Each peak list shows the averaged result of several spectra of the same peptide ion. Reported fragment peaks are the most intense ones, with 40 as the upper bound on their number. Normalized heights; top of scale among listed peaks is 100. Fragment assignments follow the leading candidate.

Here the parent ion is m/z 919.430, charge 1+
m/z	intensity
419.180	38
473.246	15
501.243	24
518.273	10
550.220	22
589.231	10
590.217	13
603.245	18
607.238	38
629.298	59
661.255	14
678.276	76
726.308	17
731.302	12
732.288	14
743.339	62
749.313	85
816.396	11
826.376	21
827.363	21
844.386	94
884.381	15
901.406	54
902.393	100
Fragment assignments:
  419.180 y(4)+
  550.220 y(5)+
  607.238 y(6)+
  678.276 y(7)+
  749.313 y(8)+
  501.243 b(6)+
  629.298 b(7)+
  743.339 b(8)+
  844.386 b(9)+
  589.231 y(6)-H2O+
  590.217 y(6)-NH3+
  661.255 y(7)-NH3+
  731.302 y(8)-H2O+
  732.288 y(8)-NH3+
  726.308 b(8)-NH3+
  826.376 b(9)-H2O+
  827.363 b(9)-NH3+
  473.246 a(6)+
  816.396 a(9)+
  901.406 precursor-H2O+
  902.393 precursor-NH3+
Candidate peptides:
1. GIAAGMQNTG [99%]
Formula: C36H62N12O14S; Calculated mass: 918.4229 Da; Backbone bonds with an ion: 8 of 9; Protein match: Phosphoenolpyruvate carboxylase 1 (PEP1, P04711); Protein positions: 961-970; Organism: Zea mays

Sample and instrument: This sample is of Zea mays origin. Fragmentation was carried out by CID.